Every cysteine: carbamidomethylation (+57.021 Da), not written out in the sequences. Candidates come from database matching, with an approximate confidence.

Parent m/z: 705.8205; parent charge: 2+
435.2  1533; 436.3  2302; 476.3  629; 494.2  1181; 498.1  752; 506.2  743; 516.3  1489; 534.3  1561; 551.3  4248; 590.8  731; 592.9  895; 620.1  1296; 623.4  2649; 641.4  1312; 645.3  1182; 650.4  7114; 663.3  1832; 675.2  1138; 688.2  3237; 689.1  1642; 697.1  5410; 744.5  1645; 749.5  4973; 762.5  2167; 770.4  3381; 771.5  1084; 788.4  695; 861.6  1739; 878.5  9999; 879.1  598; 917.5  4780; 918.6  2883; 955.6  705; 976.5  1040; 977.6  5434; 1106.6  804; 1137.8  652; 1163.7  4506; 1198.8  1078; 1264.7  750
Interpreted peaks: 623.4 y5 | 770.4 y6 | 917.5 y7 | 1137.8 y9 | 620.1 y10²⁺ | 494.2 b5 | 641.4 b6 | 788.4 b7 | 1264.7 b11 | 476.3 b5-H2O | 697.1 precursor-H2O²⁺ | 771.5 y6 iso1 | 918.6 y7 iso1
Peptide call: GDTGYFFNQAYK
Chance of being right: 0.99
Modified residues: none
Elemental formula: C66H87N15O20
Monoisotopic mass: 1409.6252 Da
Precursor mass error: +0.9 ppm
Explained intensity: 29%
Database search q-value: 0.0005
Protein match: ABC transporter, substrate-binding protein (NWMN_0173, A0A0H3KDN6)
Position in protein: 395-406
Organism: Staphylococcus aureus
Observed mass: 1409.626 Da

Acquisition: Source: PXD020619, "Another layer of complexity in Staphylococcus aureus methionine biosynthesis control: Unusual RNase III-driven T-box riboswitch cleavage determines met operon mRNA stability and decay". The biological material was derived from Staphylococcus aureus subsp. aureus str. Newman. Digestion of the proteins employed trypsin. Fragment m/z values are accurate only to about 0.5.